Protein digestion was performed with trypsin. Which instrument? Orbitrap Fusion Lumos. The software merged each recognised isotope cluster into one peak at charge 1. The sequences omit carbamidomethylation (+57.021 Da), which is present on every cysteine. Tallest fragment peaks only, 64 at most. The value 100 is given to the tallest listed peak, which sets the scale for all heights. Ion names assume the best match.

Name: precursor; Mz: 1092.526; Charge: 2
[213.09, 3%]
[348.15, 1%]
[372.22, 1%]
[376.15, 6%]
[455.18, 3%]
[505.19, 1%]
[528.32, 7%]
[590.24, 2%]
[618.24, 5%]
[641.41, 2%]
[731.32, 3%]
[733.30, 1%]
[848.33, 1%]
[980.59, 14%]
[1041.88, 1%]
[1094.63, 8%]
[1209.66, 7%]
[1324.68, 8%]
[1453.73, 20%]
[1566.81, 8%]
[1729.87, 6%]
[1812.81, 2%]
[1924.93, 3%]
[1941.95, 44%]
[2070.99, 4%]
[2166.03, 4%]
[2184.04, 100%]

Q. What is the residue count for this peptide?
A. 18 amino acid residues.

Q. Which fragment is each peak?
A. 372.22 -> y3, 528.32 -> y4, 641.41 -> y5, 980.59 -> y8, 1094.63 -> y9, 1209.66 -> y10, 1324.68 -> y11, 1453.73 -> y12, 1566.81 -> y13, 1729.87 -> y14, 1941.95 -> y16, 2070.99 -> y17, 455.18 -> b4, 618.24 -> b5, 731.32 -> b6, 1812.81 -> b15, 1924.93 -> y16-17, 590.24 -> a5, 2184.04 -> p, 213.09 -> internal-PD, 376.15 -> internal-PDY, 505.19 -> internal-EPDY, 733.30 -> internal-PDYIED

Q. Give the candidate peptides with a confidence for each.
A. [+42.0106]-AEPDYIEDDNPELIRPQK
Match probability: 99%

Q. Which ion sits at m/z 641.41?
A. Peak at m/z 641.41, assigned y5: the last 5 residues (IRPQK), charge 1+.